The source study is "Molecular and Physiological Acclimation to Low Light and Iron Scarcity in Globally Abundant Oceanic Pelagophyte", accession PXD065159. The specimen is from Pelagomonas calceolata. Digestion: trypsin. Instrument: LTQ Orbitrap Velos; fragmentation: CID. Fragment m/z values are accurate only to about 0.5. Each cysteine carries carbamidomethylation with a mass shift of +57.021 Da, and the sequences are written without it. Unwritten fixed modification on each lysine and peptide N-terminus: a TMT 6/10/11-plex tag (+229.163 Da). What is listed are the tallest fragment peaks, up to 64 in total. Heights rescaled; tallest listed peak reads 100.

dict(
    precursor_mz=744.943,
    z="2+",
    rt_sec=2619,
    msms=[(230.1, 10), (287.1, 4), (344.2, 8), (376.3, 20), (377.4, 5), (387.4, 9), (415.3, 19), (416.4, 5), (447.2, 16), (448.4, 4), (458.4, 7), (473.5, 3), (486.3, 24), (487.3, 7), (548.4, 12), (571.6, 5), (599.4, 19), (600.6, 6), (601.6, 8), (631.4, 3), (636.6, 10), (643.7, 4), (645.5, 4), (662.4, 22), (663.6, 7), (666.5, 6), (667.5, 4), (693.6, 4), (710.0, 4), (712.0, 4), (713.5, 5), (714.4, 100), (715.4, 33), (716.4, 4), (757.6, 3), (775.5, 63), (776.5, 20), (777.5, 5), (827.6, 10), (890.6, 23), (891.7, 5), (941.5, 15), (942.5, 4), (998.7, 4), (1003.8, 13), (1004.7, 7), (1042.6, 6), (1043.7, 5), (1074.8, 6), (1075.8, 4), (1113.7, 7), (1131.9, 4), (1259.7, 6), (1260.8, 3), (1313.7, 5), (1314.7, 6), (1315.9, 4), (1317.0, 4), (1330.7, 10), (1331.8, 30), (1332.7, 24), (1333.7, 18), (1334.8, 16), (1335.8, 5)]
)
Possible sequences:
1. GGAALDINTAK, almost certain, 99%
PTMs: only the fixed ones | Intensity explained: 69% | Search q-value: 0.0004 | Protein: Uncharacterized protein (PECAL_4P26480, A0A8J2SYB8) | Species: Pelagomonas calceolata
Ions assigned:
287.1	b1
344.2	b2
376.3	y1
377.4	y1 isotope
387.4	a3
415.3	b3
416.4	b3 isotope
447.2	y2
448.4	y2 isotope
458.4	a4
486.3	b4
487.3	b4 isotope
548.4	y3
599.4	b5
600.6	b5 isotope
662.4	y4
663.6	y4 isotope
714.4	b6
715.4	b6 isotope
757.6	y5-H2O
775.5	y5
776.5	y5 isotope
827.6	b7
890.6	y6
891.7	y6 isotope
941.5	b8
942.5	b8 isotope
1003.8	y7
1004.7	y7 isotope
1042.6	b9
1074.8	y8
1075.8	y8 isotope
1113.7	b10